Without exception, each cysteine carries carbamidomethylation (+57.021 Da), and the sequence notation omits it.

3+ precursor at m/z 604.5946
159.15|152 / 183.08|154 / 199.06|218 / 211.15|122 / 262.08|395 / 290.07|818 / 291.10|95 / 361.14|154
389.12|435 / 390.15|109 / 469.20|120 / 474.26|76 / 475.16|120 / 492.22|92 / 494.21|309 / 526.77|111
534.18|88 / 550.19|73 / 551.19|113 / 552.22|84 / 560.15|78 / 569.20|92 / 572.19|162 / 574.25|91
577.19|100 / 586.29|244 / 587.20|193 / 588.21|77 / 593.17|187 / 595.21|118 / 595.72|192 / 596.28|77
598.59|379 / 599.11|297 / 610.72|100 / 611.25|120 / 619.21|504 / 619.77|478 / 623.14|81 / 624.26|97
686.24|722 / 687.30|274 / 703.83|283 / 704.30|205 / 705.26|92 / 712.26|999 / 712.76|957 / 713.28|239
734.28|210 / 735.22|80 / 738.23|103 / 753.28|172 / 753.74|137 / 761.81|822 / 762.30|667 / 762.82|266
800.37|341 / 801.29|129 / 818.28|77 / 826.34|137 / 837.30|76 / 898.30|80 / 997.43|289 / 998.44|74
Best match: CEVWGENHNPNNWR 99%
Modified residues: only the fixed ones | Elemental formula: C77H106N26O24S | Monoisotopic mass: 1810.7594 Da | Precursor mass error: +1.4 ppm | Matched intensity: 45% | Backbone bonds with an ion: 9 of 13 | From protein: Ubiquitin carboxyl-terminal hydrolase 28 (Usp28, Q5I043) | Location: 142-155 | Neutral mass: 1810.762 Da | Residues the ladder does not order: G5-N7, P10-N11, W13-R14
What each peak is:
159.15  immonium W
262.08  a2+
290.07  b2+
361.14  y2+
389.12  b3+
390.15  b3+ isotope
469.20  y7++
475.16  y3+
572.19  y4-NH3+
598.59  parent-H2O+++
619.21  y10++
686.24  y5+
687.30  y5+ isotope
712.26  y11++
761.81  y12++
800.37  y6+
801.29  y6+ isotope
826.34  y13++

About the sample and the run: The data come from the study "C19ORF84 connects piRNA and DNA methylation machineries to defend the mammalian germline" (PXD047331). Sample species: Mus musculus. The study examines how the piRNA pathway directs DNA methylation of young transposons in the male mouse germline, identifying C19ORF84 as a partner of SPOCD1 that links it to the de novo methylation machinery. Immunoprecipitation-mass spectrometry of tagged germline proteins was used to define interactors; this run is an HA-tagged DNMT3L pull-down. Digested with trypsin. Fragmentation was carried out by HCD, with Orbitrap Fusion Lumos as the instrument. Low-resolution MS/MS; allow 0.5 m/z on fragment masses.